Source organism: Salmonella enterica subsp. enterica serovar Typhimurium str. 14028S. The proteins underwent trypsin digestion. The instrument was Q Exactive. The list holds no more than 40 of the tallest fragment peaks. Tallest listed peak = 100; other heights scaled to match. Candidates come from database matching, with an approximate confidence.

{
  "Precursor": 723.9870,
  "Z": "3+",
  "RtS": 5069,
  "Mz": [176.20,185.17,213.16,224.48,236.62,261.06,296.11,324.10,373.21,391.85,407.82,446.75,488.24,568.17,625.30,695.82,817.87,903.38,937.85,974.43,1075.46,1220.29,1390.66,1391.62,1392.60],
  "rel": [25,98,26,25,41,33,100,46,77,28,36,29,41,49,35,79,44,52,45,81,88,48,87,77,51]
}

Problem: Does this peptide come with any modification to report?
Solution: Yes, it carries carbamidomethylation on C3.

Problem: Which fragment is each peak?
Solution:
373.21	y3 +PEK
488.24	y4 +D
625.30	y5 +H
903.38	y7 +DY
974.43	y8 +A
1075.46	y9 +T
695.82	y12++ +PAF
817.87	y14++ +ED
213.16	b2 +IV
185.17	a2
296.11	C(cam)Y-CO internal
324.10	C(cam)Y internal
568.17	C(cam)YED internal

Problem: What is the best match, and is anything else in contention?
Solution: IVC(cam)YEDPAFTADYHDPEK - 0.99

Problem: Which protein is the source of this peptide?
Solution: 2-methylcitrate dehydratase (prpD, P74840, Salmonella typhimurium), residues 383 to 400; it is shared, with other genes numbering 48.

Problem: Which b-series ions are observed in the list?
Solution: b2.